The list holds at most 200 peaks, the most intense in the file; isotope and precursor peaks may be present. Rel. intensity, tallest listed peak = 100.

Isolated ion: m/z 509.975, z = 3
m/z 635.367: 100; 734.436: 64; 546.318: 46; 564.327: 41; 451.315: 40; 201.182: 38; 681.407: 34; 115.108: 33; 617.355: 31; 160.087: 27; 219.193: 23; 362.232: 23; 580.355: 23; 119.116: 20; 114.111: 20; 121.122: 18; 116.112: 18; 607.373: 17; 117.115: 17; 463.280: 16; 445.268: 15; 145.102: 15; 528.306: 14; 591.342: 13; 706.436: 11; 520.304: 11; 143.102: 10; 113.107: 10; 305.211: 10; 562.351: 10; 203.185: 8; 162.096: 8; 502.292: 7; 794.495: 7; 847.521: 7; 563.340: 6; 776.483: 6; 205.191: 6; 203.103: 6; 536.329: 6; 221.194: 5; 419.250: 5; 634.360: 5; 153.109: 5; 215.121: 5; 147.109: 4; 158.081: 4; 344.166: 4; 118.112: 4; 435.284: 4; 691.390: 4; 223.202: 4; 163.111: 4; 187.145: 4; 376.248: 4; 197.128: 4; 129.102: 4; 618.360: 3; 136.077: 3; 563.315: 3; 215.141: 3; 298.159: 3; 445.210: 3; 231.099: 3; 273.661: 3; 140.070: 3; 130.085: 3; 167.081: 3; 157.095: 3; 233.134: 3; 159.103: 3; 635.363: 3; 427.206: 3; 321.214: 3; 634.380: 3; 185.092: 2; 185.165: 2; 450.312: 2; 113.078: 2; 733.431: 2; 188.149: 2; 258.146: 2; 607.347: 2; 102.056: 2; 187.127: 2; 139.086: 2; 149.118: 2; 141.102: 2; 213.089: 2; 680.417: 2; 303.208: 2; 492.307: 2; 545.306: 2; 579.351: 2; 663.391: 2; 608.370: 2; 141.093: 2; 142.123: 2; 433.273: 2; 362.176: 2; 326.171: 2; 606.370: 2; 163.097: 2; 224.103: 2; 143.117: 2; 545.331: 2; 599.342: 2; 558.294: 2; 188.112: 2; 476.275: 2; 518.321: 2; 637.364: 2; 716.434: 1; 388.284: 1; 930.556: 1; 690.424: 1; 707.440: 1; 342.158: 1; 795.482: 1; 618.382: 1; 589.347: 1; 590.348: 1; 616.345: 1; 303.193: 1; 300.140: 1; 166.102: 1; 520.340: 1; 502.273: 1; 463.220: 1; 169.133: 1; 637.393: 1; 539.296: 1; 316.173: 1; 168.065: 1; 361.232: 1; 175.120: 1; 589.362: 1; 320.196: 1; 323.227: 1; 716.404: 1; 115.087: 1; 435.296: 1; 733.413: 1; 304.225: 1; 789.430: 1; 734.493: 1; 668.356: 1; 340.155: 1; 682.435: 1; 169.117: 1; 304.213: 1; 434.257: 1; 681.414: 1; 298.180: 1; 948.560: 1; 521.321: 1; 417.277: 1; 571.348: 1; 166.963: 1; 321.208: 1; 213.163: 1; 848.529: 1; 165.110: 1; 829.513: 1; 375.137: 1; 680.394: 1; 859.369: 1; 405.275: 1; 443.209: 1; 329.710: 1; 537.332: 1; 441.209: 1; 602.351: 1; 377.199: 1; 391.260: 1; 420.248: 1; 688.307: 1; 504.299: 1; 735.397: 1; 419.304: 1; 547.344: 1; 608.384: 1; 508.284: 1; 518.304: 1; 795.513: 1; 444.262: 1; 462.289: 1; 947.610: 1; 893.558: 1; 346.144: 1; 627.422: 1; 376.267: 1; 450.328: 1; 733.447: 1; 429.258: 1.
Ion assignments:
y1 +K[+304.2054]: 451.32
y2 +E: 580.36
y3 +T: 681.41
y4 +L: 794.50
y5 +V: 893.56
b1 +[+304.2054]-G: 362.23
b2 +T: 463.28
b3 +T: 564.33
b4 +A: 635.37
b5 +V: 734.44
b6 +L: 847.52
b7 +T: 948.56
y2-H2O: 562.35
y2-NH3: 563.34
y3-H2O: 663.39
y4-H2O: 776.48
b2-H2O: 445.27
b3-H2O: 546.32
b4-H2O: 617.36
b5-H2O: 716.43
b6-H2O: 829.51
b7-H2O: 930.56
a2: 435.28
a3: 536.33
a4: 607.37
a5: 706.44
precursor-NH3³⁺: 504.30
internal TT-H2O: 185.09
internal TT: 203.10
immonium E: 102.06
intact tag: 305.21
reporter ion: 113.11
reporter ion: 114.11
reporter ion: 115.11
reporter ion: 116.11
reporter ion: 117.12
reporter ion: 118.11
reporter ion: 119.12
reporter ion: 121.12
a3 13C: 537.33
b4-H2O 13C: 618.36
a5 13C: 707.44
b6 13C: 848.53
Possible identities:
  [+304.2054]-GTTAVLTEK[+304.2054] | very high, 99%
Elemental formula: C53[13C]14H118N16[15N]2O21
Bond coverage: 8 of 8
Species: Mus musculus
Measured neutral mass: 1526.903 Da
Order taken from the database: none

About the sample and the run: Species: Mus musculus. Recorded for this sample: material: cultured fibroblast cells; time: 24 h treatment; medium: DMEM with 10% fetal bovine serum; mixed in run: normal NIH-3T3 and Ras-transformed NIH-3T3 cells treated with vehicle (DMSO), geldanamycin, PU-H71 or pochoxime A. The proteins underwent trypsin digestion. The peptides were measured on TripleTOF 5600.